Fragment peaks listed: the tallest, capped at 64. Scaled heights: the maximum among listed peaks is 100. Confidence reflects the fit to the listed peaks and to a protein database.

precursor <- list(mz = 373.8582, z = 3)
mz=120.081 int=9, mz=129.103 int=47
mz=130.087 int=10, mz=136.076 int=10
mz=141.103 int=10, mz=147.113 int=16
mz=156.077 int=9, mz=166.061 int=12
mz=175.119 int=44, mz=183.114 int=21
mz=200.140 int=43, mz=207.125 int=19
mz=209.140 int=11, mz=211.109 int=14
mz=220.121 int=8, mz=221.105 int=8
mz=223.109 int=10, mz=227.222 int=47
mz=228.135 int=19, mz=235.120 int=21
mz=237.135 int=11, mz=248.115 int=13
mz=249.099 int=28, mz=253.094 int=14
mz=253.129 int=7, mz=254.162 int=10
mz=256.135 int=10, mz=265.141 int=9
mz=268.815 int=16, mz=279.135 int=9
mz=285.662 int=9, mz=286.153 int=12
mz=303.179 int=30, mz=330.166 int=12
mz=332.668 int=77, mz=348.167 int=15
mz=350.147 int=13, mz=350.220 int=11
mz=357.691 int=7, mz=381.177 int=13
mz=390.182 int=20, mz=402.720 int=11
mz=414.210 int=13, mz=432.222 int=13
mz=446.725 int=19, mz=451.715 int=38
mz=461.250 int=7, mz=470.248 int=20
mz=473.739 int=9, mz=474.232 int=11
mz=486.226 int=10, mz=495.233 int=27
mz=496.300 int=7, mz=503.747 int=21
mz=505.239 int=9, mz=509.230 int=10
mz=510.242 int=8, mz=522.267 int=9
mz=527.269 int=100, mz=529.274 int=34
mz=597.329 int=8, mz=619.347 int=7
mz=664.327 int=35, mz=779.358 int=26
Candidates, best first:
  LNLDHGGHTR 0.90
Mods: none
Explained intensity: 42%
Cleavages seen: 7 of 9
Measured neutral mass: 1118.553 Da
Order not fixed by the main ion series: G7-T9
Identified fragments: 175.12 y1, 200.14 a2, 211.11 b2-NH3, 228.14 b2, 253.09 DH internal, 332.67 y6 2+, 381.18 y7-H2O 2+, 390.18 y7 2+, 446.73 y8 2+, 470.25 y4, 495.23 y9-NH3 2+, 503.75 y9 2+, 510.24 y5-NH3, 527.27 y5, 664.33 y6, 779.36 y7

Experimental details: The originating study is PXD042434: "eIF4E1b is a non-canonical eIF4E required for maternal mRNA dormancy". Sample source (organism): Danio rerio. Protease: trypsin. Fragmentation technique: HCD.